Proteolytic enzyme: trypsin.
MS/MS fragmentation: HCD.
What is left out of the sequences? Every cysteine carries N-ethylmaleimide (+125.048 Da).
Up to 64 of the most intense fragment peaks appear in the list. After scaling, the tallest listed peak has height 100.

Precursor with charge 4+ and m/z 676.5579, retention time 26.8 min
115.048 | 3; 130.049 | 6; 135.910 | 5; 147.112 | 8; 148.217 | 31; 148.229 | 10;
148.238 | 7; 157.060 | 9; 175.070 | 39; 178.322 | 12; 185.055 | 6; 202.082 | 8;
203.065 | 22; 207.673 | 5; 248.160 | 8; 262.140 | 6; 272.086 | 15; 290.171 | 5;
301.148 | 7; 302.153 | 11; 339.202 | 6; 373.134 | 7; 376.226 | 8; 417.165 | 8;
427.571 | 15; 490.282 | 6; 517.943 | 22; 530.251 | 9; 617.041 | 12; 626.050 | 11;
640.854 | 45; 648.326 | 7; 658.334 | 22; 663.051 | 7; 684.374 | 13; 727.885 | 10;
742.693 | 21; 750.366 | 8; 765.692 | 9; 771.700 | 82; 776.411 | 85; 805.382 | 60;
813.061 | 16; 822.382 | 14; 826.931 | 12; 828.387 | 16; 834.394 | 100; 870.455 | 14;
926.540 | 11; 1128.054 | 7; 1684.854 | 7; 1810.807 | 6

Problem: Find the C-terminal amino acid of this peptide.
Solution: Lysine, i.e. K.

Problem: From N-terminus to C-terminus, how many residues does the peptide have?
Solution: A total of 26 residues.

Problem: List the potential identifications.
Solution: DSSTSM(+15.99)DSHSTPSSPGEASQRPPLTK, 0.99

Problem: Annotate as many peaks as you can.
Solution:
147.112	y1
175.070	a2
185.055	b2-H2O
203.065	b2
248.160	y2
272.086	b3-H2O
373.134	b4-H2O
427.571	y12+++
490.282	y9-H2O++
517.943	y15+++
626.050	y24++++
640.854	y12++
684.374	y13++
727.885	y14++
742.693	y21+++
771.700	y22+++
776.411	y15++
805.382	y23+++
826.931	y16++
834.394	y24+++
870.455	y17++
926.540	y8